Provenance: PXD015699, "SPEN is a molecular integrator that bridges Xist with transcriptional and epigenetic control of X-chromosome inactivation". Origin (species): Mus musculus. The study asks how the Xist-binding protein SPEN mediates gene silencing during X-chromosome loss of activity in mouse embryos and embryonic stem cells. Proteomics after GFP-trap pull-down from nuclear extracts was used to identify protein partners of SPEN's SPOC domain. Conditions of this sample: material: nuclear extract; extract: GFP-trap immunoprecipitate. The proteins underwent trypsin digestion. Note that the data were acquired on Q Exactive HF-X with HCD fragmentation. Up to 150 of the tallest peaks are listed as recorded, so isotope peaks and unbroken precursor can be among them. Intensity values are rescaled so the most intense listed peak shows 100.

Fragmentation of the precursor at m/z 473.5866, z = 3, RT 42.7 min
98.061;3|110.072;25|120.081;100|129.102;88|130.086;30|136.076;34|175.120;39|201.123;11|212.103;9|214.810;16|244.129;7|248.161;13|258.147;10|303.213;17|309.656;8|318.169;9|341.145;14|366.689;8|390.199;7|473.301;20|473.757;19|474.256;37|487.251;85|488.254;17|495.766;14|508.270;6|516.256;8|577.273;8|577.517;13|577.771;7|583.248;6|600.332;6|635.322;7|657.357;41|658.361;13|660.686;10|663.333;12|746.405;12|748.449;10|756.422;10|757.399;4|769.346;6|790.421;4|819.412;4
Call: MKGQAFVGLPNEK
Estimated confidence: almost certain
Modifications: none; Share of listed intensity explained: 56%; Cleavages seen: 6 of 12; Source protein: RNA-binding region-containing protein 3 (Rnpc3, Q3UZ01); Location: 463-475; Neutral mass: 1417.738 Da
Peaks accounted for: imm. F 120.081, y1-H2O 129.102, y1-NH3 130.086, PN internal 212.103, y4(2+) 244.129, y2-H2O 258.147, PNE internal 341.145, y3 390.199, y4 487.251, y4 iso1 488.254, b5 516.256, y5 600.332, y6 657.357, y6 iso1 658.361, b6 663.333, y7 756.422, b8 819.412